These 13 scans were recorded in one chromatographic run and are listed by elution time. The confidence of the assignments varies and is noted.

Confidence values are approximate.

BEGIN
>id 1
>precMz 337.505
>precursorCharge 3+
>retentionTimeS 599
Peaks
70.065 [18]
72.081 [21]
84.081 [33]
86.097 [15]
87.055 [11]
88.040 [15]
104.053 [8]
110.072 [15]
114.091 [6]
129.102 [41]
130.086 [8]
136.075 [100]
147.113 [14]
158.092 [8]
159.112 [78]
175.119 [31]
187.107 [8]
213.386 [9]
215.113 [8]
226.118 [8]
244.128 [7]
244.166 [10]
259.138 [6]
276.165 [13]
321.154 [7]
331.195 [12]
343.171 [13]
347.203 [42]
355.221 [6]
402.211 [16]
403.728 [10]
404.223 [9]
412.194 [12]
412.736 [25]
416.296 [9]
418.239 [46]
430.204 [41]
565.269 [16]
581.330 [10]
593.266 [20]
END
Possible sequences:
1) RGESYAATR (98%)
Modifications: none
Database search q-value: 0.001
Labelled peaks: 136.075: imm. Y | 158.092: y1-NH3 | 175.119: y1 | 226.118: int(AAT-H2O) | 244.128: int(AAT) | 259.138: y2-NH3 | 276.165: y2 | 343.171: b3 | 347.203: y3 | 402.211: a4 | 412.194: b4-H2O | 418.239: y4 | 430.204: b4 | 565.269: a5 | 593.266: b5

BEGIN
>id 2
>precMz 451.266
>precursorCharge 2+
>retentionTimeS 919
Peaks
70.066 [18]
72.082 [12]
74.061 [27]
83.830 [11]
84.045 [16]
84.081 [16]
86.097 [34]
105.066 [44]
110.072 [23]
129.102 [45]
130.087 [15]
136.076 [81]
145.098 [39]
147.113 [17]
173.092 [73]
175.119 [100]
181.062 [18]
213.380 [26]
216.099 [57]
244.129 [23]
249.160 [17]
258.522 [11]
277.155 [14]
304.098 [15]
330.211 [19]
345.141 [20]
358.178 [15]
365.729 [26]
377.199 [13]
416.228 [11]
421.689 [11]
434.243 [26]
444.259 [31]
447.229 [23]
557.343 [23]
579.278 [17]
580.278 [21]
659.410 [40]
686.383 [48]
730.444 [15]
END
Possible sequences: no reliable match

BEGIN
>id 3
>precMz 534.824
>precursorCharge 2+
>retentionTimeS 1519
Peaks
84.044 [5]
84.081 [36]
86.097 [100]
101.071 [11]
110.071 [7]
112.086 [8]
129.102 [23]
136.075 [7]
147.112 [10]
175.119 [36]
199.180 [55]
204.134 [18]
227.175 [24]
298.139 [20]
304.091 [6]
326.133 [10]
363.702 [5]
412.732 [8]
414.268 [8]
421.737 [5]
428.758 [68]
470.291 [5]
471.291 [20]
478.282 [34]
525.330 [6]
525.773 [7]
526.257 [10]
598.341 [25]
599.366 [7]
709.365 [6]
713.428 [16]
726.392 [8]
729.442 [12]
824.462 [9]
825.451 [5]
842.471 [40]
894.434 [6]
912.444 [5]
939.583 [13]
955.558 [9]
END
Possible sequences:
1) ILENKGPLGK (70%)
2) IIENKGPLGK (25%)
Labelled peaks for the leading candidate: 84.044: imm. E-H2O | 84.081: imm. K-NH3 | 86.097: imm. L/I | 129.102: y1-H2O | 147.112: y1 | 199.180: a2 | 204.134: y2 | 227.175: b2 | 412.732: y8-H2O(2+) | 414.268: y4 | 421.737: y8(2+) | 471.291: y5 | 478.282: y9(2+) | 713.428: y7 | 824.462: y8-H2O | 825.451: y8-NH3 | 842.471: y8 | 955.558: y9

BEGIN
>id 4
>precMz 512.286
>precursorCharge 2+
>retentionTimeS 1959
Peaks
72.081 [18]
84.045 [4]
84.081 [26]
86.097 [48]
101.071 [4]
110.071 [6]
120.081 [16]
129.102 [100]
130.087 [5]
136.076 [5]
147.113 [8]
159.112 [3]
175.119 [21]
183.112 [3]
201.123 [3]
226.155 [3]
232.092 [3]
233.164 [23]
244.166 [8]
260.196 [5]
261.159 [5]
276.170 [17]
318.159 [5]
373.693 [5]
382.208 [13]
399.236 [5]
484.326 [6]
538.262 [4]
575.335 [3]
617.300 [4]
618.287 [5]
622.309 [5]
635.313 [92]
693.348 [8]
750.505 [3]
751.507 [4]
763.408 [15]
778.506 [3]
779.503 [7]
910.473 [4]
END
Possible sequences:
1) IFKPTFDR (90%)
Modifications: none
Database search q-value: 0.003
Labelled peaks: 84.081: imm. K-NH3 | 86.097: imm. L/I | 120.081: imm. F | 175.119: y1 | 226.155: int(KP) | 233.164: a2 | 261.159: b2 | 276.170: int(FK) | 318.159: y5(2+) | 373.693: y6-NH3(2+) | 382.208: y6(2+) | 538.262: y4 | 617.300: y5-H2O | 618.287: y5-NH3 | 635.313: y5 | 763.408: y6 | 910.473: y7

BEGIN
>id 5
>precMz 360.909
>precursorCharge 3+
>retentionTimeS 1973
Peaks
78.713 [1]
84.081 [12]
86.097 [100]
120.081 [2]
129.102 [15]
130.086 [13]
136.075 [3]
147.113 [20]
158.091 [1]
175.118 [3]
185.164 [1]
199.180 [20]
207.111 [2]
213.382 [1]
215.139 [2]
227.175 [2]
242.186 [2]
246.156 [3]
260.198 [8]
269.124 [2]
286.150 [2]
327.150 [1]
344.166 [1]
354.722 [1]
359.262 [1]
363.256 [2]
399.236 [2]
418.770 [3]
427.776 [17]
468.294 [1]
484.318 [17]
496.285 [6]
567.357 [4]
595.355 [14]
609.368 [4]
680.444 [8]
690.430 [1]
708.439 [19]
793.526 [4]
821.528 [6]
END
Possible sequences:
1) LIERPIVIK (98%)
Modifications: none
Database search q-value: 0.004
Labelled peaks: 84.081: imm. K-NH3 | 86.097: imm. L/I | 129.102: y1-H2O | 130.086: y1-NH3 | 147.113: y1 | 199.180: a2 | 227.175: b2 | 242.186: y2-H2O | 260.198: y2 | 286.150: int(ER) | 359.262: y3 | 363.256: y6(2+) | 399.236: int(IER) | 418.770: y7-H2O(2+) | 427.776: y7(2+) | 484.318: y8(2+) | 496.285: int(IERP) | 609.368: b5 | 793.526: a7 | 821.528: b7

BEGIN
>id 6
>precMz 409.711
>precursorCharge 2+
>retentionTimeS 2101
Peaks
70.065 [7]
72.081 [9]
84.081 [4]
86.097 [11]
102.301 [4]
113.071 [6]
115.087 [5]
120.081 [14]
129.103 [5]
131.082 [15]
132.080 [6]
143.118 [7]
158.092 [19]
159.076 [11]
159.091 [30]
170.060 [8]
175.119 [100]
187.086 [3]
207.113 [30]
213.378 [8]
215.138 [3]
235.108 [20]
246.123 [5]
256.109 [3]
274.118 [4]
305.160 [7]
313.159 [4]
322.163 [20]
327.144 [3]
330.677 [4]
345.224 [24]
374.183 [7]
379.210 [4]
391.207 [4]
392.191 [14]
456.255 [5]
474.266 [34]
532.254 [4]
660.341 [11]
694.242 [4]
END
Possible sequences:
1) ASWEGLR (60%)
2) another sequence or form (40%)
Labelled peaks: 86.097: imm. L/I | 131.082: a2 | 158.092: y1-NH3 | 159.076: b2 | 159.091: imm. W | 175.119: y1 | 246.123: int(SW-CO) | 256.109: int(SW-H2O) | 274.118: int(SW) | 322.163: y5-NH3(2+) | 327.144: b3-H2O | 330.677: y5(2+) | 345.224: y3 | 456.255: y4-H2O | 474.266: y4 | 660.341: y5

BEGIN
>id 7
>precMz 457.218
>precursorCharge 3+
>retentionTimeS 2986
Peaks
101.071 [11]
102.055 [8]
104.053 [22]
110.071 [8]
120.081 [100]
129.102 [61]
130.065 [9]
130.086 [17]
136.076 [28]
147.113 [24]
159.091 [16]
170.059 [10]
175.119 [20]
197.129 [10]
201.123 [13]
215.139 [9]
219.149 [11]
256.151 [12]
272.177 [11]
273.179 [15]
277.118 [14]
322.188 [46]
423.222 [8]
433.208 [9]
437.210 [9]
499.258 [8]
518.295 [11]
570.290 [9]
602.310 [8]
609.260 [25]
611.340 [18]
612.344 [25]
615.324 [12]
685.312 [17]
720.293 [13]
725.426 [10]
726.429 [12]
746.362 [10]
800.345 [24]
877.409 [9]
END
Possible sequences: unknown

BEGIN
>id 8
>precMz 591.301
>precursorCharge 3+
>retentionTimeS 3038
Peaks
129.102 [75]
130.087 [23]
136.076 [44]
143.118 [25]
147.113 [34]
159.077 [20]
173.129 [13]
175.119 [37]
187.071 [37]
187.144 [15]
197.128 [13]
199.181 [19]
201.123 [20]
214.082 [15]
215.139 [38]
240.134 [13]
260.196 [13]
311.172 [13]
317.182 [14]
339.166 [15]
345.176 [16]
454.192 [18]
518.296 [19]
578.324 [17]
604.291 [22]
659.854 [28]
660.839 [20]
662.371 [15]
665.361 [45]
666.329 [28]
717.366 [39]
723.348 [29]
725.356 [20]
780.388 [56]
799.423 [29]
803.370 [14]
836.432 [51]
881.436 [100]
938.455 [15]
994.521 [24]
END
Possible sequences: unidentified
Seems to contain ions of: GEITDFTIER (2+, m/z 590.80): 175.119: y1 | 187.071: b2 | 518.296: y4 | 665.361: y5 | 780.388: y6 | 881.436: y7 | 994.521: y8

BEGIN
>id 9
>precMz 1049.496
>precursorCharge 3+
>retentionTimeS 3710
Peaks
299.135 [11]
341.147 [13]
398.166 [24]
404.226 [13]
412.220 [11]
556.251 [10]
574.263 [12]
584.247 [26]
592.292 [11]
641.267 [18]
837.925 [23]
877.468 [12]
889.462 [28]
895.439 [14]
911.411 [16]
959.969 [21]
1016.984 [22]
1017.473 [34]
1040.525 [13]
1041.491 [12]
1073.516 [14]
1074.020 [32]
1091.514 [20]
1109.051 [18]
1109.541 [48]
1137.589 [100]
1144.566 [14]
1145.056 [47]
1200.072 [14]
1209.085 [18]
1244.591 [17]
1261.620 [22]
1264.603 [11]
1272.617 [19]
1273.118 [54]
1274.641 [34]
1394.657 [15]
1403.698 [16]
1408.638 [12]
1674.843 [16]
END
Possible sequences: no peptide assigned

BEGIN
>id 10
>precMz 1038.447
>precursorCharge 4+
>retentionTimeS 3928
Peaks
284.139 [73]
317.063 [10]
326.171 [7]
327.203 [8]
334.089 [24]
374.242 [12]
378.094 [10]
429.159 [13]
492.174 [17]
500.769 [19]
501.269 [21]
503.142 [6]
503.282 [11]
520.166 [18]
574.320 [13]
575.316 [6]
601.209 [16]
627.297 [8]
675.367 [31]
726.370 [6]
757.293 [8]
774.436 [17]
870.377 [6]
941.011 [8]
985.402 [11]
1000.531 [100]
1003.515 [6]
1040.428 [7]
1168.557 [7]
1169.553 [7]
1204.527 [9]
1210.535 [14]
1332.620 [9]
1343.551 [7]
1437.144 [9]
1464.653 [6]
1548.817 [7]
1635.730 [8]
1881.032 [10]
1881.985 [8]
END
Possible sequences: no reliable match

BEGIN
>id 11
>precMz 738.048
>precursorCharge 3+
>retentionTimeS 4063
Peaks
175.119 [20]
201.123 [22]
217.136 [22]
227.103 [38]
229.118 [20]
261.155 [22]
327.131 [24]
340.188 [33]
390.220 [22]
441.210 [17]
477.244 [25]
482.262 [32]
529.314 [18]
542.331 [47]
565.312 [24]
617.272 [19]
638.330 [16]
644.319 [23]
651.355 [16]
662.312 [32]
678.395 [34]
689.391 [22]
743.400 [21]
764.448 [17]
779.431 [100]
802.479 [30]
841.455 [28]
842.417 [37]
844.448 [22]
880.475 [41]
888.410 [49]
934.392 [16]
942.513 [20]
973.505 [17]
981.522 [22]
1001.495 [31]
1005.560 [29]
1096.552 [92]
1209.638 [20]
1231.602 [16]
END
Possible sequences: not identified

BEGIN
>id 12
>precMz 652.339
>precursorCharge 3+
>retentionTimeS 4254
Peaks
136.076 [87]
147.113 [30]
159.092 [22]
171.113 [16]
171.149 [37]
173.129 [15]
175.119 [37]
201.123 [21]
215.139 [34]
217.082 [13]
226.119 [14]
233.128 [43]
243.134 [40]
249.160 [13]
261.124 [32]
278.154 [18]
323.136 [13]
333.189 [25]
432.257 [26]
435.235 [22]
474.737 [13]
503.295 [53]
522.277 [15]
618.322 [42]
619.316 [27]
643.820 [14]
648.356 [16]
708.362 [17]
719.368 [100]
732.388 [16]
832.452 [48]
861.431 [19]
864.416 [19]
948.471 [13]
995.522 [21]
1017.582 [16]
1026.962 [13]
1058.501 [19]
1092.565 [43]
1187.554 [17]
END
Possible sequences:
1) VLGVYHTMDHFTGRPPK (25%)
2) GAEKVAYLNEFQEAKEK isolated at M+1 (5%)
3) another sequence or form (70%)
Labelled peaks for the leading candidate: 136.076: imm. Y | 147.113: y1 | 171.113: y3(2+) | 249.160: y4(2+) | 619.316: y16(3+) | 643.820: y11(2+)

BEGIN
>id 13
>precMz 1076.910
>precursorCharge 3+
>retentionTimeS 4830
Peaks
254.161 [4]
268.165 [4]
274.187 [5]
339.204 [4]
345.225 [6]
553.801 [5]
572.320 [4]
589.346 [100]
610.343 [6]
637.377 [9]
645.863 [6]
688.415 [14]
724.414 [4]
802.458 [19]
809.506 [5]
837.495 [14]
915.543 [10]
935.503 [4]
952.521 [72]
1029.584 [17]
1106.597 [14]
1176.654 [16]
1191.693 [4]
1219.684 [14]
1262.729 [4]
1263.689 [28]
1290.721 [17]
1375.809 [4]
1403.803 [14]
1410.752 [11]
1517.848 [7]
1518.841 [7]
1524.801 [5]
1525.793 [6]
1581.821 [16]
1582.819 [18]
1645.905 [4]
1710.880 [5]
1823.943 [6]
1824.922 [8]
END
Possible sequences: unassigned

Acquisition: The origin of the sample is Maribacter sp. MAR_2009_72. The protein sample was treated with trypsin for digestion. Tandem mass spectra were obtained on Q Exactive HF by means of HCD fragmentation.